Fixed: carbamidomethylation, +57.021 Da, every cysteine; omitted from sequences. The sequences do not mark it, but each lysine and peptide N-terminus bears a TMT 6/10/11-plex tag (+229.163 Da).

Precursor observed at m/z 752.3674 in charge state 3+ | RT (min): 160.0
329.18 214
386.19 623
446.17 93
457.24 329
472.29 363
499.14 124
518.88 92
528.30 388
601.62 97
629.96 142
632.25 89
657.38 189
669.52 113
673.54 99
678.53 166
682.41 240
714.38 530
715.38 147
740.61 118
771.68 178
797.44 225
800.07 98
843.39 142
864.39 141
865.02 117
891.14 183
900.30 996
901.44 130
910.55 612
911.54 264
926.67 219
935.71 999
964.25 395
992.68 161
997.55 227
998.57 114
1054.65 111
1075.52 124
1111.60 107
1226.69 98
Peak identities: [(329.18, "y3"), (386.19, "y4"), (457.24, "y5"), (528.30, "y6"), (657.38, "y7"), (714.38, "y8"), (843.39, "y9"), (601.62, "y13++"), (629.96, "y14++"), (673.54, "y15++"), (472.29, "b2"), (682.41, "b4"), (797.44, "b5"), (910.55, "b6"), (997.55, "b7"), (1054.65, "b8"), (1111.60, "b9"), (1226.69, "b10"), (678.53, "b11++"), (771.68, "b13++"), (800.07, "b14++"), (864.39, "b15++"), (935.71, "b17++"), (964.25, "b18++"), (992.68, "b19++"), (669.52, "b11-H2O++"), (891.14, "b16-H2O++"), (926.67, "b17-H2O++"), (900.30, "y10 or b16++"), (715.38, "y8 13C"), (911.54, "b6 13C"), (998.57, "b7 13C")]
Potential peptides:
- LEPLDLSGGDEGEGEAAGGPR [confident, 99%]
Elemental formula: C91[13C]4H152N25[15N]O37; Theoretical neutral mass: 2254.0916 Da; Mass error: -5.0 ppm; Share of listed intensity explained: 91%; Bond coverage: 17 of 20; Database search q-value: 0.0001; Peptide ends: one end was not made by the enzyme; Order not fixed by the main ion series: L1-E2, P3-L4, P20-R21

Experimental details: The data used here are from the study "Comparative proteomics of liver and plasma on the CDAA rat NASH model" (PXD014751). The biological source of the sample is Rattus norvegicus. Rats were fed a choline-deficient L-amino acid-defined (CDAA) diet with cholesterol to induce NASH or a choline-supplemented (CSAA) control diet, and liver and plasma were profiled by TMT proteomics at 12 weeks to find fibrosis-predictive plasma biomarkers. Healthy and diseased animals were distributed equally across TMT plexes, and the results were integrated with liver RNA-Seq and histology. Experimental condition: strain: Han Wistar (RjHan:WI); time: 12 weeks on diet; diet: CDAA and CSAA animals mixed in one TMT plex. Proteolytic enzyme: trypsin. Spectra were recorded on Orbitrap Fusion Lumos using CID fragmentation. Expect fragment mass errors of up to 0.5 m/z.